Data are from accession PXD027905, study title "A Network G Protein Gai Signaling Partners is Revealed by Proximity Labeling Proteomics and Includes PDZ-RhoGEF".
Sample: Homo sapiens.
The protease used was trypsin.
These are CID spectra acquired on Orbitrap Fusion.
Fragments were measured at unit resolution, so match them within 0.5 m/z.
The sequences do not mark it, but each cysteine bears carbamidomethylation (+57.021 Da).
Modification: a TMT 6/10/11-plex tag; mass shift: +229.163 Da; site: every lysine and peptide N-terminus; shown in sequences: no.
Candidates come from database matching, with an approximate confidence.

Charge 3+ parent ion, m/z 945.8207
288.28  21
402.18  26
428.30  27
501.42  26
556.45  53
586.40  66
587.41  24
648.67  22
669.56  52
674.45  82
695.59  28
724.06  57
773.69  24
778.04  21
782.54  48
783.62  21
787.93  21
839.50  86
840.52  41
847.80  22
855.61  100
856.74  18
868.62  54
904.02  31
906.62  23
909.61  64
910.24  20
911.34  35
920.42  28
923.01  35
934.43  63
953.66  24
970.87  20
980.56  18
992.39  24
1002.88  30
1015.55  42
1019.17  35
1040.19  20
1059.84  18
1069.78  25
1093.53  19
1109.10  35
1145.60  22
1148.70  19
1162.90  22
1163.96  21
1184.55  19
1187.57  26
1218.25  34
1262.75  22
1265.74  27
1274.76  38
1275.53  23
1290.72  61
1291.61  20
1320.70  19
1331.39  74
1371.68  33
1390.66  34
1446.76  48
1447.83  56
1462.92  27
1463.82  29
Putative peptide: GGLVLWCFQGVSDSCTGPVNALIR
Confidence: 99%
Error: -0.3 ppm; Intensity explained: 49%; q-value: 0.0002; Protein: Signal recognition particle receptor subunit alpha (SRPRA, P08240); Position in protein: 11-34; Taxon: Homo sapiens; Residues whose order the peaks leave open: G1-V4, F8-Q9, G10-V11, S12-D13, C15-T16, P18-V19, N20-A21
Marked peaks:
b6+ 855.61
y8+ 839.50
b23++ 1331.39
y5+ 586.40
b9+ 1290.72
b14++ 868.62
b4+ 556.45
b5+ 669.56
y7+ 782.54
b11+ 1446.76
b7+ 1015.55
y8+ iso1 840.52
b22++ 1274.76
y17++ 911.34
b21++ 1218.25
y13++ 695.59
b22-H2O++ 1265.74
b6++ 428.30
y11+ 1187.57
y5+ iso1 587.41
y15++ 773.69
a9+ 1262.75
y2+ 288.28
y7+ iso1 783.62
b9+ iso1 1291.61
b6+ iso1 856.74